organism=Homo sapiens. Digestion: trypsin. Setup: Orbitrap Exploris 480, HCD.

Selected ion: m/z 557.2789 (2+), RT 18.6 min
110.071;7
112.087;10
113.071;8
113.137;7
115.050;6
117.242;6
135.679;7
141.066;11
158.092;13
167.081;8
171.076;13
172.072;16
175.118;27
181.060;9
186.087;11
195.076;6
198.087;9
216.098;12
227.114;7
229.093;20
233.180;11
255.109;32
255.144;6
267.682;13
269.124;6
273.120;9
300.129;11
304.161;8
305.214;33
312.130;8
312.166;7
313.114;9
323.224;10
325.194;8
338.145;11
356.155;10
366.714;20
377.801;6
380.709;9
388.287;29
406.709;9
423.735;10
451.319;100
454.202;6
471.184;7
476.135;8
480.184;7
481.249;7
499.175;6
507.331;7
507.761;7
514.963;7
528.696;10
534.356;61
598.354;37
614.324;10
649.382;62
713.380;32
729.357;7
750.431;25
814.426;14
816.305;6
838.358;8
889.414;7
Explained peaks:
- 451.319: y1
- 598.354: y2
- 713.380: y3
- 814.426: y4
- 186.087: b3
- 300.129: b4
- 534.356: y2-64
- 649.382: y3-64
- 750.431: y4-64
- 499.175: b6-17
- 158.092: a3
- 229.093: internal GGN
- 255.109: internal GNT-18
- 273.120: internal GNT
- 305.214: tag ion
Assignment: AGGNTDM[Oxidation]K[TMTpro]
Confidence: confident, 99%
Competing matches: none close
Share of listed intensity explained: 50%; Cleavages seen: 5 of 7; Protein's organism: Homo sapiens; Measured neutral mass: 1112.543 Da